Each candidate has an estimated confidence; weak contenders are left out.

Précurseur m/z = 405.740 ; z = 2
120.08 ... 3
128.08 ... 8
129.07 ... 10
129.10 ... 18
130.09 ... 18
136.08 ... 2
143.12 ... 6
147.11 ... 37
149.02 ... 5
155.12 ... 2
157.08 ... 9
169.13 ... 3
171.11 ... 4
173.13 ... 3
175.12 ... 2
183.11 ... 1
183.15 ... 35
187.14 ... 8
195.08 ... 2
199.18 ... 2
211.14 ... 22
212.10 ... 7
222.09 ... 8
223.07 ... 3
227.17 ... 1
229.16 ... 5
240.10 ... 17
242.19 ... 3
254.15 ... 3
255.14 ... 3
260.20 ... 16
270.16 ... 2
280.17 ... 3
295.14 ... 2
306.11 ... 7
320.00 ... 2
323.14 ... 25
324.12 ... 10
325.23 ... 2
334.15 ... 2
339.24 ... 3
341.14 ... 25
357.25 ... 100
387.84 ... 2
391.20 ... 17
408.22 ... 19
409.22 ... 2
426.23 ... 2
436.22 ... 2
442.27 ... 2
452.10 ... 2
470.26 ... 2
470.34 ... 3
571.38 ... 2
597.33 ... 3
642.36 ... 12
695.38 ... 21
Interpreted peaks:
147.11 y1
260.20 y2
357.25 y3
470.34 y4
571.38 y5
240.10 b2
341.14 b3
129.10 y1-H2O
130.09 y1-NH3
242.19 y2-H2O
339.24 y3-H2O
222.09 b2-H2O
223.07 b2-NH3
323.14 b3-H2O
324.12 b3-NH3
436.22 b4-H2O
212.10 a2
183.15 int. IP-CO
211.14 int. IP
Peptide: (-17.03)-QQTIPLK
Posterior probability: 99%
Modified residues: cyclisation to pyroglutamate on the N-terminus
Theoretical neutral mass: 809.4647 Da
Protein match: HAUS augmin-like complex subunit 1 (HAUS1, Q96CS2)
Protein positions: 229-235
Taxon: Homo sapiens
Observed mass: 809.465 Da
Order not fixed by the main ion series: Q1-Q2

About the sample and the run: The sample was taken from Homo sapiens. Enzyme used for proteolysis: trypsin. Fragment ions were generated by HCD.